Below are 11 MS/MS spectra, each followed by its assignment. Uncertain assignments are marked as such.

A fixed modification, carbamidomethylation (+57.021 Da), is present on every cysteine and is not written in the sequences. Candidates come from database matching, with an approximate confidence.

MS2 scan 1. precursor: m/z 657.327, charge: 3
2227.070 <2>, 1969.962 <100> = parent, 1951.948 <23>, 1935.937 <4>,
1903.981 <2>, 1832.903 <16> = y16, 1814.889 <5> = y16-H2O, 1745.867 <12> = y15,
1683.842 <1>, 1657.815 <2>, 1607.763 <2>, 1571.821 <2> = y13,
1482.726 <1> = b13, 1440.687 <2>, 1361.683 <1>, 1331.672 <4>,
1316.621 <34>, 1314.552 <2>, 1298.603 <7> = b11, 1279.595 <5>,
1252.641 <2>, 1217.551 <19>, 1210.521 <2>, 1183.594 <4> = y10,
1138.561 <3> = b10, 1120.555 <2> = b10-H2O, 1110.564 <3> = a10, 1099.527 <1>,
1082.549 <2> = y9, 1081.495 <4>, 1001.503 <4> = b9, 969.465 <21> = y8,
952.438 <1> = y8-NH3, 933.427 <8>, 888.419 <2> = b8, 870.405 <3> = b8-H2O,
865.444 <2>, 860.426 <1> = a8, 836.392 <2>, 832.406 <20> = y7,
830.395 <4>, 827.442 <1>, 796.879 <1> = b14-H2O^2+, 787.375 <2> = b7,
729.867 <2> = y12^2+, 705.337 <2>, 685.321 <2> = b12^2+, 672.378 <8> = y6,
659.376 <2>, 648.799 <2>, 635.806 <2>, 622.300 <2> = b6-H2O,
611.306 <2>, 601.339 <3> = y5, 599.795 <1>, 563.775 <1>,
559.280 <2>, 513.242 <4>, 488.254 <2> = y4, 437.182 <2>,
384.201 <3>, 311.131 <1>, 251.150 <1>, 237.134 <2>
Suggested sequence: HSSSLQFTLHCALQANR - 0.99
PTMs: only the fixed ones
Share of listed intensity explained: 60%
Termini: one end was not made by the enzyme

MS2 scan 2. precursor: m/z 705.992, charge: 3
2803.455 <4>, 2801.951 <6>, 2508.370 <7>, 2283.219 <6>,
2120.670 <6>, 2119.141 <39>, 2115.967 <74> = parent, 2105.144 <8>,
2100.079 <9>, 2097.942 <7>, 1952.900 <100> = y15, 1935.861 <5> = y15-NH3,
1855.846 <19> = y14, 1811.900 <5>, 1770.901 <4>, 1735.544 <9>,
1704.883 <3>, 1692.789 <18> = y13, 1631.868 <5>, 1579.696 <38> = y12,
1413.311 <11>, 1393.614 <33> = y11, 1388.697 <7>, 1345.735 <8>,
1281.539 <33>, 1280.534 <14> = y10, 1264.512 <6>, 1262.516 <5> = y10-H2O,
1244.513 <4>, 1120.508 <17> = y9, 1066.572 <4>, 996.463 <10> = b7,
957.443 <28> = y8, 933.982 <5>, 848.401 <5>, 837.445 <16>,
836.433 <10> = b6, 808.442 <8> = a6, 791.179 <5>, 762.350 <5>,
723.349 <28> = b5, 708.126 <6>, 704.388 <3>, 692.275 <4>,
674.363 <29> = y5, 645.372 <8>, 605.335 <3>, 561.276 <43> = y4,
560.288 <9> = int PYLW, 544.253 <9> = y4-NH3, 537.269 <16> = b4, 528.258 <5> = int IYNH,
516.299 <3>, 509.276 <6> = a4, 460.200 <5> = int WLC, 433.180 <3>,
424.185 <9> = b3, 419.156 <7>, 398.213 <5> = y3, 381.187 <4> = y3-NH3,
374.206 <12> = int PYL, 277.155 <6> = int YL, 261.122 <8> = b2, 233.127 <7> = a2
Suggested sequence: YPYLWLCYN[Ammonia-loss]GEIYNHK - 0.70

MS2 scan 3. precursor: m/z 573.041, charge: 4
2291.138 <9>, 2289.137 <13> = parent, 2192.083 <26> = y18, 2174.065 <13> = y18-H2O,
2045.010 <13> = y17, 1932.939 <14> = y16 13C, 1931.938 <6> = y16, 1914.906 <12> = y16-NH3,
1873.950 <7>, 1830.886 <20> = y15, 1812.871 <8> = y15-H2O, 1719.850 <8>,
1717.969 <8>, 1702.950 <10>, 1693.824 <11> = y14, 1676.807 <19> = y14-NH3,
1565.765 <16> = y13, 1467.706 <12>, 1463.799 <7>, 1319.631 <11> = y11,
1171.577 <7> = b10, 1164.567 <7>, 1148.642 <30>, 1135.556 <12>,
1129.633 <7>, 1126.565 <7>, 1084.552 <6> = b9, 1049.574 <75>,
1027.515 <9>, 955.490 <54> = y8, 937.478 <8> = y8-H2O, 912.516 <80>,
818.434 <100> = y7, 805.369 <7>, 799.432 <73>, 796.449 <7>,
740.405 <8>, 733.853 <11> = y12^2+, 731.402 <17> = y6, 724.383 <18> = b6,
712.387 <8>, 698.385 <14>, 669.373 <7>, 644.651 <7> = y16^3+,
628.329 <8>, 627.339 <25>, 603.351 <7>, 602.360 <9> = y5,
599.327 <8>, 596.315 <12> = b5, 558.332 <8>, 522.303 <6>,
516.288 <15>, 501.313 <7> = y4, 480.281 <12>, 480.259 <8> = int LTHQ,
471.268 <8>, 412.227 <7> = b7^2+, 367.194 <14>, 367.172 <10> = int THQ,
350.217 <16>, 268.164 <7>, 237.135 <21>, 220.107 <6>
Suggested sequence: PFLTHQVFNSYHSETNLVR - 0.99
PTMs: none
Share of listed intensity explained: 45%
Termini: one end was not made by the enzyme

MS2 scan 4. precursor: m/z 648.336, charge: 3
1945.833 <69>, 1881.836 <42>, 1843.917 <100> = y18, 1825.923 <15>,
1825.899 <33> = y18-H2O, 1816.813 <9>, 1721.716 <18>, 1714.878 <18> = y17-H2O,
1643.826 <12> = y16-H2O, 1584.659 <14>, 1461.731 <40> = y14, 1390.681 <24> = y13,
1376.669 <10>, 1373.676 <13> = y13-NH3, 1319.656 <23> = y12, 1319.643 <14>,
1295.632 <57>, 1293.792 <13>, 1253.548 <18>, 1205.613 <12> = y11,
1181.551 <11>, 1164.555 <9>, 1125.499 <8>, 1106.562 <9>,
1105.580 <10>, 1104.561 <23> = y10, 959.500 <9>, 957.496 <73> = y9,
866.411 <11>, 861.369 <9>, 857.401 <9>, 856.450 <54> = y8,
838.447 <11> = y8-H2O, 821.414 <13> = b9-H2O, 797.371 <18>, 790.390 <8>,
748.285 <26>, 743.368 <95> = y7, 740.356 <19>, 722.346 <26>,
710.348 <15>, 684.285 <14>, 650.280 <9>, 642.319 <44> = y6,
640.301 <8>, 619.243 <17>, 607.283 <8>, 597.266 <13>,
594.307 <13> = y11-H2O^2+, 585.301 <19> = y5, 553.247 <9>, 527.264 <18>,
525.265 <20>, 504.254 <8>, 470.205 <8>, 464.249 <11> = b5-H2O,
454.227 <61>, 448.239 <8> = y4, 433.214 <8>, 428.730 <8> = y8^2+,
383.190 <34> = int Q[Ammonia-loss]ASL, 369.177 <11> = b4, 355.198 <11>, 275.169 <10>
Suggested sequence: VQ[Ammonia-loss]ASLAANTFTITGHAETK - 0.70

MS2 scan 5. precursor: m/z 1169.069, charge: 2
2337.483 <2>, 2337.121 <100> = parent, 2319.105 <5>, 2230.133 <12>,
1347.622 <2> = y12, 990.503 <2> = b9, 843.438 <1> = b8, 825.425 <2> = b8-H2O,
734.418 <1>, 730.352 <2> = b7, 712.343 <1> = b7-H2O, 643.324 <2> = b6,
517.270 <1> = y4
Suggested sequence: IAQACVSIFPDSGNFNVDNIR - 0.90
PTMs: only the fixed ones
Share of listed intensity explained: 86%
Termini: one end was not made by the enzyme

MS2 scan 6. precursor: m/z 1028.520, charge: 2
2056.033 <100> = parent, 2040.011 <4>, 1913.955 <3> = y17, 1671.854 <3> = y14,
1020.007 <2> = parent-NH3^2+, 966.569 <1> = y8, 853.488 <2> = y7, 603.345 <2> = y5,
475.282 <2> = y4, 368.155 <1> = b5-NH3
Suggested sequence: AAGNAFCQAAQLHLQLQSK - 0.90
PTMs: only the fixed ones
Share of listed intensity explained: 97%
Termini: one end was not made by the enzyme

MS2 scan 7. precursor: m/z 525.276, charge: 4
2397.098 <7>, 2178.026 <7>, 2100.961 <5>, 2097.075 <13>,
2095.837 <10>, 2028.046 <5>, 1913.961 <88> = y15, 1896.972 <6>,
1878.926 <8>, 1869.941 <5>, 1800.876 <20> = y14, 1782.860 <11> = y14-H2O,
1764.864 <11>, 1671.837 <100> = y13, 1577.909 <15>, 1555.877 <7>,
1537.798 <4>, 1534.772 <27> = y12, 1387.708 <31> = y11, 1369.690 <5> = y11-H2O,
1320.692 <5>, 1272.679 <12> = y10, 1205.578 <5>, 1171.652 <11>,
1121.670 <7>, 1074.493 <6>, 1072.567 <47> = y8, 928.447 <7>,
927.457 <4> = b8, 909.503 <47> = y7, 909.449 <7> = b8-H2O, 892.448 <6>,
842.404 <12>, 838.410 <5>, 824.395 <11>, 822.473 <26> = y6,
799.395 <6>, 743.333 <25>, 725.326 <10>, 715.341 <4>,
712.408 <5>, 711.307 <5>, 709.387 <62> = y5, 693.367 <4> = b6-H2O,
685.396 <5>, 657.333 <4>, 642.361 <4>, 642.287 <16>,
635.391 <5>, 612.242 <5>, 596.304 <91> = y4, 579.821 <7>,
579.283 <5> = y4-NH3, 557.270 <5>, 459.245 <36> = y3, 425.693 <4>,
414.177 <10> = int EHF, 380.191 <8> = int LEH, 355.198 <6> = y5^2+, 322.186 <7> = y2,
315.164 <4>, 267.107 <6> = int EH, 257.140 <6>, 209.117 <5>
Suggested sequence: AILEHFDTVYSILHHFR - 0.99
PTMs: none
Share of listed intensity explained: 68%
Termini: one end was not made by the enzyme

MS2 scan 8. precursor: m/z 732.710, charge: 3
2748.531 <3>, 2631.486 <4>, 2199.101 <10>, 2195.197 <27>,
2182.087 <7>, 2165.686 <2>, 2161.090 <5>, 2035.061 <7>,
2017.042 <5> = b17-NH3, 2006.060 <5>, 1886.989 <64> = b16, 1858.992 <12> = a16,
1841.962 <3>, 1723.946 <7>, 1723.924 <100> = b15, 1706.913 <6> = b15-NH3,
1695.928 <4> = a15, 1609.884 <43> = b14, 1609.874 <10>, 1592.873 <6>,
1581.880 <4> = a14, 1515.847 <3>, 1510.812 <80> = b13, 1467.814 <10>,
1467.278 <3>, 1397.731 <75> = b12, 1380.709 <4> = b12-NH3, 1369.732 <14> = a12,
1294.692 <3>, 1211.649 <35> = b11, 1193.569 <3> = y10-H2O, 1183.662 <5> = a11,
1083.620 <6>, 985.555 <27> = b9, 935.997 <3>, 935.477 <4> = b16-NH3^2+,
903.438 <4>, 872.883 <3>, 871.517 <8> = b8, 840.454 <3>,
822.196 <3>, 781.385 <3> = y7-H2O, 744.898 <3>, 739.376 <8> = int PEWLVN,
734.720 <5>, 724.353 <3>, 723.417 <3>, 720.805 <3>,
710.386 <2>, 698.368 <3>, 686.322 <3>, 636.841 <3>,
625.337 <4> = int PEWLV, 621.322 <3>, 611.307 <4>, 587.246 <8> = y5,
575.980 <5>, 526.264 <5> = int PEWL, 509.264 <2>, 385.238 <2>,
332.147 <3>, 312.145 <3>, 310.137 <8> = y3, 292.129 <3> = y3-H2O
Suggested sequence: AVVHTHLLNPEWLVNYFGS - 0.90
PTMs: none
Share of listed intensity explained: 74%
Termini: one end was not made by the enzyme

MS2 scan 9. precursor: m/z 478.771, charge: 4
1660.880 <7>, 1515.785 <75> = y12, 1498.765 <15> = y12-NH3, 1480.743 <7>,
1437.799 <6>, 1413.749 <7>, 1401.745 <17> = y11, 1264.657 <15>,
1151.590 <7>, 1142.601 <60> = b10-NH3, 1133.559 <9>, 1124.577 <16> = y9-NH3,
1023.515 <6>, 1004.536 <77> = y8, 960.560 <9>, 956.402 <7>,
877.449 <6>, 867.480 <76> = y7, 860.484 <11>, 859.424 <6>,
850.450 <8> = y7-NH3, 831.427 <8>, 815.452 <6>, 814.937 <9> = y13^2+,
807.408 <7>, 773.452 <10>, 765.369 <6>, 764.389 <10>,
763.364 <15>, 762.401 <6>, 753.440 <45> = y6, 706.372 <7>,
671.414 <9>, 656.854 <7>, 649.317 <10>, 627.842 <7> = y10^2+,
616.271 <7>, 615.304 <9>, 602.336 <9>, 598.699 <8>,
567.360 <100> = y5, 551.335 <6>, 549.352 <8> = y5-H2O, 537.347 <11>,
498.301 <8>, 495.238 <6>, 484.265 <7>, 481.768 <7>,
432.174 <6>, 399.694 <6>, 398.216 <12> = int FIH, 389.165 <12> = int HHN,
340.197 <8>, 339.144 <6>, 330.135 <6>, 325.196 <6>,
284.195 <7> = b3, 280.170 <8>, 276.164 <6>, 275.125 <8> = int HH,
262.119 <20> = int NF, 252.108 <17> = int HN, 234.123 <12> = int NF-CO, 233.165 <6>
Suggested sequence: GLLINFIHHNWPS[Dehydrated]LLR - 0.85
PTMs: dehydration on S13
Share of listed intensity explained: 64%

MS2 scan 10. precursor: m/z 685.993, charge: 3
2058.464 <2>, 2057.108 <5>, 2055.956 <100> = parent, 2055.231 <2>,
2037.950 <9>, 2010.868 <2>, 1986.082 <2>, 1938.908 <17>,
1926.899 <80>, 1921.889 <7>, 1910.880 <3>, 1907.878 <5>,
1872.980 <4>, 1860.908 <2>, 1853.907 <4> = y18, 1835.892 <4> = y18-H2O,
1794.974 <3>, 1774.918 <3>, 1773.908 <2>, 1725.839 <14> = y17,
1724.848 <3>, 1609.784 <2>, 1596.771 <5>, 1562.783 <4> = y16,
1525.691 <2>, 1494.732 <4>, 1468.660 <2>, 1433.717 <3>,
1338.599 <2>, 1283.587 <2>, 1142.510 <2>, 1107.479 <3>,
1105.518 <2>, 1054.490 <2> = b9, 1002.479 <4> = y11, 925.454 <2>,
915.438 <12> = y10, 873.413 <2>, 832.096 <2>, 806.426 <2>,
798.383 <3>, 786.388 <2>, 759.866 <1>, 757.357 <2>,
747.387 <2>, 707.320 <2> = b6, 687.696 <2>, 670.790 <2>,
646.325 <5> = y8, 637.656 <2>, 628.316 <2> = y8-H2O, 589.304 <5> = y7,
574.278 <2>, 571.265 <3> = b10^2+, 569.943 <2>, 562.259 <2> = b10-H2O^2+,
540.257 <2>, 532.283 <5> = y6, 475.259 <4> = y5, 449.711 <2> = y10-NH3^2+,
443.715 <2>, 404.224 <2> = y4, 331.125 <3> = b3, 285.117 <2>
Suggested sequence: SDQYGRVFTSWT[Dehydrated]GGGAAASR - 0.65 or SDQYGRVFTS[Dehydrated]WTGGGAAASR - 0.20
Too few site-determining ions to place the modification firmly.

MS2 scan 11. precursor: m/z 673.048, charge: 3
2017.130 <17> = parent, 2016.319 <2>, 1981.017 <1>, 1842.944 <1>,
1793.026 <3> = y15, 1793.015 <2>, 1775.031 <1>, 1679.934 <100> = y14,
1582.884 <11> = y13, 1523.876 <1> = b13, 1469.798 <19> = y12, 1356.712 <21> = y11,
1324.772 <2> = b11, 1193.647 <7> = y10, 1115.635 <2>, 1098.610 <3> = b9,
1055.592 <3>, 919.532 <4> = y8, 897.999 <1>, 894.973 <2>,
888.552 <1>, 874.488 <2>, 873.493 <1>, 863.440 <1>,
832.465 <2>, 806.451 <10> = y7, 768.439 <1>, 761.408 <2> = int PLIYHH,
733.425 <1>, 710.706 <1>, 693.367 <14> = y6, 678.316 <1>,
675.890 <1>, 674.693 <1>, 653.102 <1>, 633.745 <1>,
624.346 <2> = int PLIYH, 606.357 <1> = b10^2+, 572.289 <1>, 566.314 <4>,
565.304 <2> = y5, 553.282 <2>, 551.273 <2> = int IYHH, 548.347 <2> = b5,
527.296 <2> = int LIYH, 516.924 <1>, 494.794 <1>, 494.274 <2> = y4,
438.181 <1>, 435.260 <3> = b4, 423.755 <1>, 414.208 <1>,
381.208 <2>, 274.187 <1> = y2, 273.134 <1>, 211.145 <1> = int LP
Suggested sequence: [Glu->pyro-Glu]-ELLPLIYHHLLQAGYVR - 0.70

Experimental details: The sample analysed here came from Mus musculus. The protease here was trypsin. The mass spectrometer was timsTOF Pro. Where isotope peaks gave a fragment's charge, it was converted to its singly charged m/z.